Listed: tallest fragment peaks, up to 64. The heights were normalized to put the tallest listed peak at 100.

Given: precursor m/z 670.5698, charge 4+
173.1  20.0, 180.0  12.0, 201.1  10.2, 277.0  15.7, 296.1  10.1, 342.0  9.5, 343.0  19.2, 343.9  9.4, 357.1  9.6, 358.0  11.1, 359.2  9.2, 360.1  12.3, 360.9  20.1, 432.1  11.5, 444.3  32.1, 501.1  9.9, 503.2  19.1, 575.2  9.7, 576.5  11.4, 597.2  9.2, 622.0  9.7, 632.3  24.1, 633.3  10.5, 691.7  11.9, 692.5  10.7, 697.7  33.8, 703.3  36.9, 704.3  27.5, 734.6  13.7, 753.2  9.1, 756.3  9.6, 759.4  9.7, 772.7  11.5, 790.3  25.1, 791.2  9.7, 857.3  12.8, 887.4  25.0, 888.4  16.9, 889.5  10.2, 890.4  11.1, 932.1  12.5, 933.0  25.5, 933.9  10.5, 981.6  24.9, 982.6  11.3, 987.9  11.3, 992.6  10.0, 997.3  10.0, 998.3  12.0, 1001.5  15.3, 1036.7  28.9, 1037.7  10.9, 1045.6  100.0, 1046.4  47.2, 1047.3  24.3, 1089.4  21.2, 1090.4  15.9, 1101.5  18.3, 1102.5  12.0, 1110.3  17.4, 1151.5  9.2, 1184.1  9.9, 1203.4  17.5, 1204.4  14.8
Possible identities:
1. LSLM(ox)EPESEFRDIDNPSAEAERK [very strong, 99%]
PTMs: oxidation on M4; Calculated monoisotopic mass: 2678.2494 Da; Precursor error: +0.3 ppm; Order not shown by the fragments: L1-S2, L3-E5, P6-D14, E21-K23
Peak annotations:
| m/z | ion |
|---|---|
| 432.1 | y(3) |
| 503.2 | y(4) |
| 632.3 | y(5) |
| 703.3 | y(6) |
| 790.3 | y(7) |
| 887.4 | y(8) |
| 444.3 | y(8)^2 |
| 1001.5 | y(9) |
| 1045.6 | y(18)^2 |
| 697.7 | y(18)^3 |
| 201.1 | b(2) |
| 1089.4 | b(19)^2 |
| 296.1 | b(3)-H2O |
| 173.1 | a(2) |
| 1151.5 | a(10) |
| 501.1 | y(13)^3 or y(9)^2 |
| 633.3 | y(5)+i |
| 791.2 | y(7)+i |
| 888.4 | y(8)+i |

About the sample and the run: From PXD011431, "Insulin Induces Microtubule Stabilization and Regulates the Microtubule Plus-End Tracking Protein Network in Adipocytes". The study's record names Rattus norvegicus and Mus musculus. Immunoprecipitation, SDS-PAGE with Coomassie stain; interactome lanes cut into seven slices or single protein bands excised; in-gel trypsin digestion, C18 desalting; LC-MS/MS on Orbitrap Elite and Orbitrap Fusion Lumos. Expect fragment mass errors of up to 0.5 m/z.